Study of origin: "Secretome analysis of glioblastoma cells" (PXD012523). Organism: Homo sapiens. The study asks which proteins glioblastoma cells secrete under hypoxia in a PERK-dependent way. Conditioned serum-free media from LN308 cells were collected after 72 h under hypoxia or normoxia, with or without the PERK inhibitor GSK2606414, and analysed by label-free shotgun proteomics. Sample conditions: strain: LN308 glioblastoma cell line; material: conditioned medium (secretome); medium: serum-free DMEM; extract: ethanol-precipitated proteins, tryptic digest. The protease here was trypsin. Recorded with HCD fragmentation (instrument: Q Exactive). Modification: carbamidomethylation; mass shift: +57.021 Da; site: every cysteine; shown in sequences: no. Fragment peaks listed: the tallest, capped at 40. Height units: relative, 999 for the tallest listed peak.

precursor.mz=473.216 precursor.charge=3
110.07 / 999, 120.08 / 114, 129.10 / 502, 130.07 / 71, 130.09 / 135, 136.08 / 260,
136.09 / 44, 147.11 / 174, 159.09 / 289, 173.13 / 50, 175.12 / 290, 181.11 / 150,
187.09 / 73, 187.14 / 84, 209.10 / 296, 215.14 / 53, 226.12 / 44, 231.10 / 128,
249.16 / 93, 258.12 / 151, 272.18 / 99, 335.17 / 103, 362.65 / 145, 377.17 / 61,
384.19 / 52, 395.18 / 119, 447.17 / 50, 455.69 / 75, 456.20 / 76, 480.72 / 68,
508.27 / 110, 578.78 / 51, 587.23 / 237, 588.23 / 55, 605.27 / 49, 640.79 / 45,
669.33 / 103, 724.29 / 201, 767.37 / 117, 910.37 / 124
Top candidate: HAWIWHDCHR
Certainty: secure
Explained intensity: 57%
Taxon: Homo sapiens
Observed mass: 1416.626 Da
Order not fixed by the main ion series: D7-H9
Assigned peaks:
* 110.07 = H immonium
* 209.10 = b2
* 175.12 = y1
* 159.09 = W immonium
* 587.23 = y4
* 724.29 = y5
* 258.12 = internal AW
* 181.11 = a2
* 362.65 = y5 2+
* 910.37 = y6
* 395.18 = b3
* 508.27 = b4
* 455.69 = y6 2+
* 377.17 = b3-H2O
* 447.17 = y6-NH3 2+
* 605.27 = y8 2+
* 640.79 = y9 2+